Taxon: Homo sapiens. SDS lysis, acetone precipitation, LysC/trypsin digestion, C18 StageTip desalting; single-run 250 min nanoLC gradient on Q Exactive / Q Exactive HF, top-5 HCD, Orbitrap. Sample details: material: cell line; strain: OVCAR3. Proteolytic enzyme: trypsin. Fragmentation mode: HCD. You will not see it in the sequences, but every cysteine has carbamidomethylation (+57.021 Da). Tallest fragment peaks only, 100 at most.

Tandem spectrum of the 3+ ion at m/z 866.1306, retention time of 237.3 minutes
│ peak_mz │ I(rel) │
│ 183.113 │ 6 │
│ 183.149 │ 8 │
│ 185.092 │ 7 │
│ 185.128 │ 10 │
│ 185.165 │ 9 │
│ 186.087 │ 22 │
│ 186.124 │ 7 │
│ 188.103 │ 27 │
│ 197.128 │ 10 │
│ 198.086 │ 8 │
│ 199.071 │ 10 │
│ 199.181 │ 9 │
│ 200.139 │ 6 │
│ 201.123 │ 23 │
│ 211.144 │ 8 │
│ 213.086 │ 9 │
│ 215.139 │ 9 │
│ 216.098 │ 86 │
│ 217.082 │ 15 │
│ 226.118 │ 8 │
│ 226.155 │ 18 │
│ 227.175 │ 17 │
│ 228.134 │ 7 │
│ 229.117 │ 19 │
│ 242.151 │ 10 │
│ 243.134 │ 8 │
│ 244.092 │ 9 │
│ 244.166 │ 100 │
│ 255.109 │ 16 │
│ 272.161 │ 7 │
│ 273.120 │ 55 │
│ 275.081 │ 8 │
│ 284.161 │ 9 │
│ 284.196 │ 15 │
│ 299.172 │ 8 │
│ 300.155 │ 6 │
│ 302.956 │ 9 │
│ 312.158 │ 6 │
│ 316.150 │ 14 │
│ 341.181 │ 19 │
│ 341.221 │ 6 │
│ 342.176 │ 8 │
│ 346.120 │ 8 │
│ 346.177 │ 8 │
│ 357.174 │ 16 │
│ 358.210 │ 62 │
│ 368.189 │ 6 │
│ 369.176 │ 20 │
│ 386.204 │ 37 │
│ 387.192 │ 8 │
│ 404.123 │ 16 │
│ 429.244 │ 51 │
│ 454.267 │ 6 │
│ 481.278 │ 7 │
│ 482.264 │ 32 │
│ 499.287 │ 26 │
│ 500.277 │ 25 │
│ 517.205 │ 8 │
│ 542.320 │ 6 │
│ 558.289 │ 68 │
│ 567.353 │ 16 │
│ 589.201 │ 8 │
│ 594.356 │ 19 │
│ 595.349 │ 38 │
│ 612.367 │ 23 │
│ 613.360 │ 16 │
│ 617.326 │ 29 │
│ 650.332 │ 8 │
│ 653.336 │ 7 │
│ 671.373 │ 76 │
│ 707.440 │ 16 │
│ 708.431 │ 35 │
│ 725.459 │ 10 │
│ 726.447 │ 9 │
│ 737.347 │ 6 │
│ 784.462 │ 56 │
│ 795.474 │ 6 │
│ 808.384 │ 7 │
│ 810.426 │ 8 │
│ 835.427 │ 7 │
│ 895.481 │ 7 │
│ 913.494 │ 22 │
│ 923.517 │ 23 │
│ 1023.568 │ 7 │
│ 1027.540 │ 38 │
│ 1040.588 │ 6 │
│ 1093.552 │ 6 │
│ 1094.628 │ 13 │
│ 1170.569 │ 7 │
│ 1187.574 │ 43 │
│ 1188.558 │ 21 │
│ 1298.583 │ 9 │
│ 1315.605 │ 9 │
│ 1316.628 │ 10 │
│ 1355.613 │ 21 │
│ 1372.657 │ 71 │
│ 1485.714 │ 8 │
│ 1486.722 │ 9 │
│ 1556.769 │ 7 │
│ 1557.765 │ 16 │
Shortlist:
1. NTGLLLLSEVALGQCNELLEANPK | 0.99
Molecular formula: C112H190N30O38S
Explained intensity: 81%
Source protein: Poly [ADP-ribose] polymerase 2 (PARP2, Q9UGN5)
Position in protein: 481-504
Organism: Homo sapiens
Order not shown by the fragments: N1-T2, S8-V10, G13-Q14, P23-K24
Ions assigned:
183.113,int. LS-H2O
185.128,int. AL
186.087,int. GQ
188.103,a(2)
198.086,b(2)-H2O
199.071,b(2)-NH3
199.181,int. LL-CO
201.123,int. LS
215.139,int. EL-CO
216.098,b(2)
217.082,int. SE
226.155,y(2)-H2O
227.175,int. LL
229.117,int. EV
242.151,int. ALG
243.134,int. EL
244.092,int. NE
244.166,y(2)
255.109,b(3)-H2O
272.161,int. TGL
273.120,b(3)
275.081,int. CN
284.196,int. GLL
299.172,int. LGQ
300.155,int. EVA
316.150,int. SEV
341.181,y(3)-NH3
341.221,int. VALG
346.120,int. GQC
357.174,int. NEL
358.210,y(3)
368.189,b(4)-H2O
369.176,b(4)-NH3
386.204,b(4)
404.123,int. CNE
429.244,y(4)
481.278,b(5)-H2O
482.264,b(5)-NH3
499.287,b(5)
517.205,int. CNEL
558.289,y(5)
594.356,b(6)-H2O
595.349,b(6)-NH3
612.367,b(6)
671.373,y(6)
707.440,b(7)-H2O
708.431,b(7)-NH3
725.459,b(7)
784.462,y(7)
795.474,b(8)-NH3
895.481,y(8)-H2O
913.494,y(8)
923.517,b(9)-H2O
1023.568,b(10)-NH3
1027.540,y(9)
1040.588,b(10)
1094.628,b(11)-NH3
1170.569,y(10)-NH3
1187.574,y(10)
1298.583,y(11)-NH3
1355.613,y(12)-NH3
1372.657,y(12)
1485.714,y(13)
1486.722,y(13) iso1
1556.769,y(14)